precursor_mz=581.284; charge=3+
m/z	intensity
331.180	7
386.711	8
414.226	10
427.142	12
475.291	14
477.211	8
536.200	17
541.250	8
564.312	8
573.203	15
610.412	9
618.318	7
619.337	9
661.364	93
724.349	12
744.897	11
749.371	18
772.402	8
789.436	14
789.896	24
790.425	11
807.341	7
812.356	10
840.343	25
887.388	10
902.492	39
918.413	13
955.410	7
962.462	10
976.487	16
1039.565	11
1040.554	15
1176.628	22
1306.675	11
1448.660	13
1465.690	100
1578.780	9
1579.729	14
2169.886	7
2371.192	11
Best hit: YIC[Carbamidomethyl]EHHLQPFLER
Estimated confidence: 99%
Modified residues: carbamidomethylation on C3
Formula: C79H116N22O21S
Monoisotopic mass: 1740.8406 Da
Explained intensity: 59%
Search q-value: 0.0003
Protein: Fibrous sheath-interacting protein 2 (Fsip2, A2ARZ3)
Species: Mus musculus
Observed mass: 1740.830 Da
Identified fragments:
m/z 477.211: b7++
m/z 541.250: b8++
m/z 564.312: y4
m/z 661.364: y5
m/z 724.349: y11-H2O++
m/z 772.402: y6-NH3
m/z 789.436: y6
m/z 789.896: y12++
m/z 840.343: b6
m/z 902.492: y7
m/z 1039.565: y8
m/z 1176.628: y9
m/z 1448.660: y11-NH3
m/z 1465.690: y11
m/z 1578.780: y12

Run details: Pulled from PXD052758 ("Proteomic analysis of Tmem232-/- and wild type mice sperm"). The biological material was derived from Mus musculus. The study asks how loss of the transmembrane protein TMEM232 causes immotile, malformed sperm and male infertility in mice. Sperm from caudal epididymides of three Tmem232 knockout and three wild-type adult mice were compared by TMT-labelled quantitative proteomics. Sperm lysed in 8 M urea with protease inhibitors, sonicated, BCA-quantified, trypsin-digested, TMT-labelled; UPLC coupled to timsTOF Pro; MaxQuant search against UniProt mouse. Sample details: material: sperm from caudal epididymis; time: 8 weeks old; multiplexed genotypes: Tmem232 knockout and wild type. The proteins had been digested by trypsin. Measured on timsTOF Pro. The peak lists were processed by MaxQuant, which moves fragments of known charge to their 1+ m/z.